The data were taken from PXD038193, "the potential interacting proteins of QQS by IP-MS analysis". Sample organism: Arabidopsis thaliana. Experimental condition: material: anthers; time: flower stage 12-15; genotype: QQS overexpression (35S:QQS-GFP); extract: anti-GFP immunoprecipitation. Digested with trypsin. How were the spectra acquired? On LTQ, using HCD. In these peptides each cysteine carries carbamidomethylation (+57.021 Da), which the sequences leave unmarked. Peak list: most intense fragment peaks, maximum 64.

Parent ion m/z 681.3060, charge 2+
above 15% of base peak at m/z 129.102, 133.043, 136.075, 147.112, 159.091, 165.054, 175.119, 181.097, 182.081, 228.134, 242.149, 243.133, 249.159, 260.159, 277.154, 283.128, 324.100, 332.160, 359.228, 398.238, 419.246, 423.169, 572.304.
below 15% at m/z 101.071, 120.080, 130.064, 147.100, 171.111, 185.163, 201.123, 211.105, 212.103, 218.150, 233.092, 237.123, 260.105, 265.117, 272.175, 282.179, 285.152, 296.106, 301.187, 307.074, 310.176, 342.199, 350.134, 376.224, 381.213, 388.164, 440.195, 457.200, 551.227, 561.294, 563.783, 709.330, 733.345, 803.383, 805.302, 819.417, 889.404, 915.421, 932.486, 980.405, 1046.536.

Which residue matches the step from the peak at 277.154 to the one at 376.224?
The residue matching the gap of 99.070 is valine (V), residue mass 99.068.

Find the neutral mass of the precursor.
Subtract 1.00728 from the m/z and multiply the result by 2: 1360.597 Da.

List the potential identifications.
IYVGQGDSCVTY (99%)

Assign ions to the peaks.
283.128 = y2 | 182.081 = y1 | 136.075 = imm(Y) | 277.154 = b2 | 249.159 = a2 | 133.043 = imm(C(cam)) | 265.117 = y2-H2O | 376.224 = b3 | 733.345 = b7 | 980.405 = b9 | 561.294 = b5 | 101.071 = imm(Q)

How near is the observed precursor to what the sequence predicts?
The m/z should be 681.3057 in theory, so the error is +0.4 ppm.

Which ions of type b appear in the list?
b2, b3, b5, b7 and b9.

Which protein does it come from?
Jacalin-related lectin 35 (JAL35, O04309), residues 331 to 342 (not unique: other genes encoding it, 5).

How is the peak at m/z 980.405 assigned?
You are looking at b9 at m/z 980.405, which corresponds to the first 9 residues (IYVGQGDSC), charge 1+.